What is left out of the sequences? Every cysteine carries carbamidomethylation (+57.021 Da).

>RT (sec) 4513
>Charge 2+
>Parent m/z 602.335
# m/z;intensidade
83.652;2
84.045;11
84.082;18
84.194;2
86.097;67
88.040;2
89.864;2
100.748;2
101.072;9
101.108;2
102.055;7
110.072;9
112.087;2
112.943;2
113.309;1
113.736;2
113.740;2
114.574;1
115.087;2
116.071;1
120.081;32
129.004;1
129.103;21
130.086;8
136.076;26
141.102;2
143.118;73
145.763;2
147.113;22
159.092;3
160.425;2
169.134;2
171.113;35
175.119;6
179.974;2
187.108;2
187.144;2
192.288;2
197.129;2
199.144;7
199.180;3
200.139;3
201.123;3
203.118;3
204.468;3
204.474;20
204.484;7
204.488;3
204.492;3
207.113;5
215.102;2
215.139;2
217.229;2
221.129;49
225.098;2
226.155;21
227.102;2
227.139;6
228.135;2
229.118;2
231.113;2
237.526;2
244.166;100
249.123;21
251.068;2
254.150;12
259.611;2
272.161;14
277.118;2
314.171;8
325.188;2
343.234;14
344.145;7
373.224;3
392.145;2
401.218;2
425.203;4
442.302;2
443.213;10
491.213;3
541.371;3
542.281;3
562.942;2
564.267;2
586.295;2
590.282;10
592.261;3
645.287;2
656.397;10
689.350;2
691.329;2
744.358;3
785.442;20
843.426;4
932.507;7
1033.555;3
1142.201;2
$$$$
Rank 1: GLTFEDVVVPK
How sure: 0.99
Formula: C56H90N12O17
Calculated mass: 1202.6547 Da
Intensity explained: 78%
Bonds covered: 9 of 10
Residues the ladder does not order: G1-L2
Annotated peaks:
m/z 147.113: y_1
m/z 244.166: y_2
m/z 343.234: y_3
m/z 442.302: y_4
m/z 541.371: y_5
m/z 656.397: y_6
m/z 785.442: y_7
m/z 932.507: y_8
m/z 1033.555: y_9
m/z 171.113: b_2
m/z 272.161: b_3
m/z 129.103: y_1-H2O
m/z 130.086: y_1-NH3
m/z 226.155: y_2-H2O
m/z 227.139: y_2-NH3
m/z 254.150: b_3-H2O
m/z 401.218: b_4-H2O
m/z 645.287: b_6-H2O
m/z 744.358: b_7-H2O
m/z 843.426: b_8-H2O
m/z 143.118: a_2
m/z 169.134: int. VP-CO
m/z 187.108: int. DV-CO
m/z 187.144: int. LT-CO
m/z 197.129: int. VP
m/z 199.144: int. VV
m/z 215.102: int. DV
m/z 215.139: int. LT
m/z 221.129: int. TF-CO
m/z 231.113: int. TF-H2O
m/z 249.123: int. TF
m/z 277.118: int. FE
m/z 314.171: int. DVV
m/z 344.145: int. EDV
m/z 392.145: int. FED
m/z 443.213: int. EDVV
m/z 491.213: int. FEDV
m/z 84.045: immonium E-H2O
m/z 84.082: immonium K-NH3
m/z 86.097: immonium L/I
m/z 88.040: immonium D
m/z 101.108: immonium K
m/z 102.055: immonium E
m/z 120.081: immonium F

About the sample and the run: Enzyme used for proteolysis: trypsin. The mass spectrometer used for acquisition was Q Exactive.